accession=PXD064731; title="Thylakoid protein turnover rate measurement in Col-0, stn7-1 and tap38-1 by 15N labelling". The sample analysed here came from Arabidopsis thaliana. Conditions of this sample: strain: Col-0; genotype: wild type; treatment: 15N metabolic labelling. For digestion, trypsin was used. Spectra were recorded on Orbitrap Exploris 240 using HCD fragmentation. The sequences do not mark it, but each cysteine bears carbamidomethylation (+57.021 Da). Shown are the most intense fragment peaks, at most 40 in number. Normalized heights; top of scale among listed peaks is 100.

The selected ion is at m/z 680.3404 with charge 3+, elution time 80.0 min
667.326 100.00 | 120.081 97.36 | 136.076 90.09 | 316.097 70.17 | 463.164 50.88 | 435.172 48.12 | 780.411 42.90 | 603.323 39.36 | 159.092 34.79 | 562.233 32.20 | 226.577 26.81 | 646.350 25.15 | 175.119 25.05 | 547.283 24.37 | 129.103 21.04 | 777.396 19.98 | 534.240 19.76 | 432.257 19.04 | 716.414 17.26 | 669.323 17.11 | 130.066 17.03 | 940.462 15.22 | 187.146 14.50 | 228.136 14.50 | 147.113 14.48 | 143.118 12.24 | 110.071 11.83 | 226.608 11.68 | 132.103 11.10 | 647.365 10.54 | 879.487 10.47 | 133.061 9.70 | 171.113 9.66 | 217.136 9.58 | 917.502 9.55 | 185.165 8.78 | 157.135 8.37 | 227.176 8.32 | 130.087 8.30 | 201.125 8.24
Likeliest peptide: DGPGGTLATVTEYMVN(deam)GSLR
Posterior probability: 0.90
Alternative assignments: n/a
Modified residues: deamidation on N16
Chemical formula: C86H139N23O32S
Mass error: +15.5 ppm
Bonds covered: 7 of 19
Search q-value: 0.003
Interpreted peaks:
m/z 136.076: immonium Y
m/z 175.119: y1
m/z 432.257: y4
m/z 547.283: y5
m/z 646.350: y6
m/z 669.323: b8
m/z 777.396: y7
m/z 940.462: y8